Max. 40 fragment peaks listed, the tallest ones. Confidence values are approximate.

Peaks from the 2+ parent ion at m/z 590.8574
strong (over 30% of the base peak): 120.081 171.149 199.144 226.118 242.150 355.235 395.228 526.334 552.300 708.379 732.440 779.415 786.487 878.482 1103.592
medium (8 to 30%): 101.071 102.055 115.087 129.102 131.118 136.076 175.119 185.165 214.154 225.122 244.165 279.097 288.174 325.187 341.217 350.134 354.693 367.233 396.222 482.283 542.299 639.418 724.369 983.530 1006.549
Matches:
- (pyro)-QGIIFIGPKPK [90%]
Modifications: cyclisation to pyroglutamate on the N-terminus | Elemental formula: C58H93N13O13 | Monoisotopic mass: 1179.7016 Da | Cleavages seen: 4 of 10 | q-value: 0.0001
Assignments: Imm-Q (101.071), Imm-F (120.081), y1-H2O (129.102), y2 (244.165), y3-NH3 (355.235), a4 (367.233), b4 (395.228), y5 (526.334), b5 (542.299), y6 (639.418), y7 (786.487)
Looks chimeric with: VVIQLLPQVAPEHVAR (3+, m/z 590.35): y1 (175.119), b2 (199.144), y4 (482.283), y6 (708.379), y7 (779.415), y8 (878.482), y10 (1103.592)

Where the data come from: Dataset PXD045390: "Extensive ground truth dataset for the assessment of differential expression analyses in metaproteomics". The proteins had been digested by trypsin. Run on Orbitrap Exploris 480, fragmented with HCD.